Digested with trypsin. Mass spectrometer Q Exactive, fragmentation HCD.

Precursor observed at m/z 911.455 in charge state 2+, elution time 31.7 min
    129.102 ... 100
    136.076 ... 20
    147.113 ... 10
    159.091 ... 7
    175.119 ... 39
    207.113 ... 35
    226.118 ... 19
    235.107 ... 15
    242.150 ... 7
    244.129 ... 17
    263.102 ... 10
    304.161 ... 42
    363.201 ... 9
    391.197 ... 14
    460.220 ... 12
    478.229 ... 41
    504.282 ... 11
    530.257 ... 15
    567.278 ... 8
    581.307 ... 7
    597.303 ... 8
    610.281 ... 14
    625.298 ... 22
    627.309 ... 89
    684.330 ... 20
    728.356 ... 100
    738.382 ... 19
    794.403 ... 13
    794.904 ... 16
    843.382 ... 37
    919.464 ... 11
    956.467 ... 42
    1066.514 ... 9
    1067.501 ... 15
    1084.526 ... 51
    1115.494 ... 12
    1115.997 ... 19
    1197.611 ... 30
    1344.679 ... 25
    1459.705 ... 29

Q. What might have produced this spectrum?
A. SFKDFLQLDTPPEER (99%)

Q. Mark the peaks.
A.
728.356 y6
627.309 y5
1084.526 y9
956.467 y8
304.161 y2
478.229 b4
175.119 y1
843.382 y7
207.113 a2
1197.611 y10
1459.705 y12
1344.679 y11
625.298 b5
738.382 b6
244.129 KD internal
794.904 y13++ iso1
530.257 y4
1067.501 y9-NH3
235.107 b2
610.281 y5-NH3
391.197 FKD internal
794.403 y13++
460.220 b4-H2O
504.282 KDFL internal
263.102 DF internal
1066.514 y9-H2O
363.201 b3
597.303 a5
242.150 LQ internal

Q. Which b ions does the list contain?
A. b2, b3, b4, b5 and b6.

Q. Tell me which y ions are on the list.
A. y1, y2, y4, y5, y6, y7, y8, y9, y10, y11, y12 and y13.